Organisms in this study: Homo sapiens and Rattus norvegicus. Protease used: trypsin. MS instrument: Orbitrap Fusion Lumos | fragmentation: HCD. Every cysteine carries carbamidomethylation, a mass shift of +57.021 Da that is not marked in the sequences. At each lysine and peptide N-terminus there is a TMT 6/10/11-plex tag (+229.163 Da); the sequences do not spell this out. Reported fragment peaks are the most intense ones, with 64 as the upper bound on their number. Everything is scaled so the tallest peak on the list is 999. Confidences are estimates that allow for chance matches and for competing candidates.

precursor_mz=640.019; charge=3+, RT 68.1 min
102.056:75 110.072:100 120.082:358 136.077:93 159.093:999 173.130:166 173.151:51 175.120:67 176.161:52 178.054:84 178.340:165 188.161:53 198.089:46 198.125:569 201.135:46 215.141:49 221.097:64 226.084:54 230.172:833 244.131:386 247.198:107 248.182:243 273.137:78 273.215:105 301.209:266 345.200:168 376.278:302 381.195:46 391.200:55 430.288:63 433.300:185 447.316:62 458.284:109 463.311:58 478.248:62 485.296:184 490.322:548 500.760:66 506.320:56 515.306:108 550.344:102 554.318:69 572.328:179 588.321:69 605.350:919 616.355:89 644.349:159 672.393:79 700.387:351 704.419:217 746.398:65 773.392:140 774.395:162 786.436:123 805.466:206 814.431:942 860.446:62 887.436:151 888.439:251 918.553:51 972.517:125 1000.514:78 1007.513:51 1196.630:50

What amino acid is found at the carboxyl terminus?
Lysine, K.

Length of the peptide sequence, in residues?
Its length is 14 residues.

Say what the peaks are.
y1 = 376.278, y2 = 433.300, y3 = 490.322, y4 = 605.350, y5 = 704.419, y6 = 805.466, y7 = 918.553, b1 = 301.209, b3 = 485.296, b4 = 572.328, b5 = 700.387, b6 = 814.431, b7 = 1000.514, y4-NH3 = 588.321, b4-H2O = 554.318, b9-H2O = 1196.630, a1 = 273.215, a5 = 672.393, a6 = 786.436, a7 = 972.517, internal LT = 215.141, imm(W) = 159.093, cleaved tag = 230.172

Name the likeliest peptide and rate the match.
APSSQNWLTVN(deam)GGK
Match probability: 0.99